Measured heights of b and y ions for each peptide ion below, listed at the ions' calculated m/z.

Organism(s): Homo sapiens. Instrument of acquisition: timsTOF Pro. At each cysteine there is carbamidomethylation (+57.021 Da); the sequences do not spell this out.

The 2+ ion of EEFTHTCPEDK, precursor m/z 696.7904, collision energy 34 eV
648.266,1000 y5
987.420,505 y8
488.235,480 y4
905.346,414 b7
886.372,364 y7
749.313,338 y6
644.267,308 b5
1246.468,298 b10
745.315,146 b6

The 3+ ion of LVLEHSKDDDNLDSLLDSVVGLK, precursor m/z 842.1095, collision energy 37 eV
317.218,1000 y3
791.373,1000 b14++
847.915,870 b15++
592.345,812 b5
717.414,775 y7
633.802,732 b11++
1035.521,717 y19++
515.355,710 y5
1145.641,703 y11
830.498,667 y8
1030.614,667 y10
747.857,616 b13++
602.387,543 y6
966.992,543 y18++
1189.608,500 b22++
326.244,442 b3
801.915,326 y15++
807.472,312 b7
690.344,65 b12++
1156.584,65 y21++

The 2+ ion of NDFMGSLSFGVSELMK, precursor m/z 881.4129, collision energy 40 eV
377.146,1000 b3
565.208,796 b5
765.324,755 b7
910.470,653 y8
852.356,633 b8
763.402,592 y7
997.502,592 y9
1110.586,571 y10
607.312,531 y5
1197.618,510 y11
520.280,469 y4
1254.640,469 y12
1385.680,316 y13

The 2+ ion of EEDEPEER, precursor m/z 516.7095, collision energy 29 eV
659.299,1000 y5
433.204,852 y3
530.257,782 y4
903.369,782 y7
774.326,604 y6